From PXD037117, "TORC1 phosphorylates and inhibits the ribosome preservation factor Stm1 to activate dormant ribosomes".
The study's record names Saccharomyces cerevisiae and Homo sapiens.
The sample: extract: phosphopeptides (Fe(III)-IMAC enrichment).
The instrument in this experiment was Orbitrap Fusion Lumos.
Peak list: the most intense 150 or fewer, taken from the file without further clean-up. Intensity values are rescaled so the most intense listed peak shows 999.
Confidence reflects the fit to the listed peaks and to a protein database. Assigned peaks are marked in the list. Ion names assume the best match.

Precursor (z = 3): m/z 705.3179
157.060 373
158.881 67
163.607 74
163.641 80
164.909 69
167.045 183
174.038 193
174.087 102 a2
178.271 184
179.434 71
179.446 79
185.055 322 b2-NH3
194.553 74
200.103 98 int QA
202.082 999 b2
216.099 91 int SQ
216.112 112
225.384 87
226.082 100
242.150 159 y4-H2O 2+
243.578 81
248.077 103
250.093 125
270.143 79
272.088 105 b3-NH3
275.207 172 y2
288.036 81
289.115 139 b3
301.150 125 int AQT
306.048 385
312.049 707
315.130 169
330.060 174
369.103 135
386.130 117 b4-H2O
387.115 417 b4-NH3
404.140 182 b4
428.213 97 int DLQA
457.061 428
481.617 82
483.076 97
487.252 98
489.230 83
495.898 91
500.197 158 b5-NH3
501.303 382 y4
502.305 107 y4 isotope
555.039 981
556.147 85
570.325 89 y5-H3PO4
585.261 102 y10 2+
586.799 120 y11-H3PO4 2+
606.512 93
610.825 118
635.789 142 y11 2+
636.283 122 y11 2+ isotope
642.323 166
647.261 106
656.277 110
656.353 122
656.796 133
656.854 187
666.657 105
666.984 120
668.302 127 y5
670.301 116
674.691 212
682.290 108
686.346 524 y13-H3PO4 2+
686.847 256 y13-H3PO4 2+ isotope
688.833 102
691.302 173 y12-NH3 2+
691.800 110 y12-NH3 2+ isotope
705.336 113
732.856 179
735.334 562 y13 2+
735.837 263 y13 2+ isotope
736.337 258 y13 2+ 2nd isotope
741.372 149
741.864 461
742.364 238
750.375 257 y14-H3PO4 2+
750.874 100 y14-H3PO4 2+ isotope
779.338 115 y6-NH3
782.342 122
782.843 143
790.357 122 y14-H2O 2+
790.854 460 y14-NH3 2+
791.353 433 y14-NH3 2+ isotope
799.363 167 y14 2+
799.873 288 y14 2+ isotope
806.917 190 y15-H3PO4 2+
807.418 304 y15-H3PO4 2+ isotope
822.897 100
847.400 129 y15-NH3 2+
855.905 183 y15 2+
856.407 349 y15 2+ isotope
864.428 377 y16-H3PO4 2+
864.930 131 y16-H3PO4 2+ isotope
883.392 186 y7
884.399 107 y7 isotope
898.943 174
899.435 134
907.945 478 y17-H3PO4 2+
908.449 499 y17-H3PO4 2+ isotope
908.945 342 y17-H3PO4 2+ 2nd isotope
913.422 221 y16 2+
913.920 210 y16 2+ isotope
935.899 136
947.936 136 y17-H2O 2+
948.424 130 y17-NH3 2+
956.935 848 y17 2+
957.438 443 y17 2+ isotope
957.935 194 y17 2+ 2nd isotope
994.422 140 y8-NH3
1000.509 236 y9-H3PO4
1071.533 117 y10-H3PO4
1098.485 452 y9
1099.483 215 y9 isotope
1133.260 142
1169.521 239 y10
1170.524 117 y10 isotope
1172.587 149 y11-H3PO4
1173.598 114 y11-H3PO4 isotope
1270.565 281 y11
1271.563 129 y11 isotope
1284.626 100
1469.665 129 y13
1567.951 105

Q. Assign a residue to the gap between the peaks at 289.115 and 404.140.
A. A residue mass of 115.027, that of aspartate (D), matches the observed gap of 115.025.

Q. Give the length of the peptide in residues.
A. 19 residues long.

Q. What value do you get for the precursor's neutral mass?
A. That works out to 2112.932 Da: (m/z − 1.00728) × 3.

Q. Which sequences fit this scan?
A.
- SNSDLQAQTASQSQS[Phospho]PEKK 0.99

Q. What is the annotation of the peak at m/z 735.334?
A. At m/z 735.334 the ion is y13 2+, which denotes the last 13 residues (AQTASQSQSPEKK), charge 2+.

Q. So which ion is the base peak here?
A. m/z: 202.082 | Ion: b2 | Description: the first 2 residues (SN), charge 1+